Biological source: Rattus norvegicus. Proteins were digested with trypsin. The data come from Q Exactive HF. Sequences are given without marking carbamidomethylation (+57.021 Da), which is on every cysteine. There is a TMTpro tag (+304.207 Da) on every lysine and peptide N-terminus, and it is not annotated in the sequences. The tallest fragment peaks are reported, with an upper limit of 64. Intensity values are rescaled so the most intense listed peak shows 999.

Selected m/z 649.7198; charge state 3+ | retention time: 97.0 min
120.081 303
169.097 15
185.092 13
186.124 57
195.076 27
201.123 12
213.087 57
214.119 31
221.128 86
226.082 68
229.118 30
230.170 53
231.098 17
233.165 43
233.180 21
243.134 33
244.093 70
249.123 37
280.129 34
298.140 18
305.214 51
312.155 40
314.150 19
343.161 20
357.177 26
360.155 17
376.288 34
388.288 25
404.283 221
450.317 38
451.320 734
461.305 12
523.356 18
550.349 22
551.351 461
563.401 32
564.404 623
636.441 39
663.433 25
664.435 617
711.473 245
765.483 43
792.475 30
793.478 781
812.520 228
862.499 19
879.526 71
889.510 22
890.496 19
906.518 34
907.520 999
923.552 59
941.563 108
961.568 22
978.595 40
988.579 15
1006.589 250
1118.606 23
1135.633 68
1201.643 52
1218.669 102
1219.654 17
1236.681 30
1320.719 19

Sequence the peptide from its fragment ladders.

In neutral form, the 3+ precursor at m/z 649.7198 has a mass of 1946.138 Da.

y-ion ladder, read starting at the C-terminus, from H2O plus a proton (19.018):
y1 451.320: +432.302 = K(+304.21)
y2 564.404: +113.084 = L/I
y3 711.473: +147.069 = F
y4 812.520: +101.047 = T
y5 941.563: +129.043 = E
From the end of the y ladder to the whole peptide (MH+): 1005.58 = a gap of unknown composition

The b series is read from the N-terminus and starts from a proton (1.007):
b1 404.283: +403.276 = V with the terminal +304.21
b2 551.351: +147.068 = F
b3 664.435: +113.084 = L/I
b4 793.478: +129.043 = E
b5 907.520: +114.042 = N
b6 1006.589: +99.069 = V
b7 1135.633: +129.044 = E
b8 1236.681: +101.048 = T
From the last b ion to the whole peptide (MH+, less water): 692.45 = a gap of unknown composition

Matched to VFLENVETFIK, 1946.137 Da calc. The ladders do not distinguish L from I.

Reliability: 0.99
Annotation: {"120.081": "imm. F", "186.124": "int NV-28", "201.123": "int VE-28", "213.087": "int ET-18", "214.119": "int NV", "221.128": "int TF-28", "226.082": "int EN-18", "229.118": "int VE", "231.098": "int ET", "243.134": "int LE", "244.093": "int EN", "249.123": "int TF", "305.214": "whole tag", "343.161": "int ENV", "357.177": "int LEN", "376.288": "a1", "404.283": "b1", "451.320": "y1", "523.356": "a2", "551.351": "b2", "564.404": "y2", "636.441": "a3", "664.435": "b3", "711.473": "y3", "765.483": "a4", "793.478": "b4", "812.520": "y4", "879.526": "a5", "889.510": "b5-18", "890.496": "b5-17", "907.520": "b5", "923.552": "y5-18", "941.563": "y5", "978.595": "a6", "988.579": "b6-18", "1006.589": "b6", "1118.606": "b7-17", "1135.633": "b7", "1218.669": "b8-18", "1219.654": "b8-17", "1236.681": "b8"}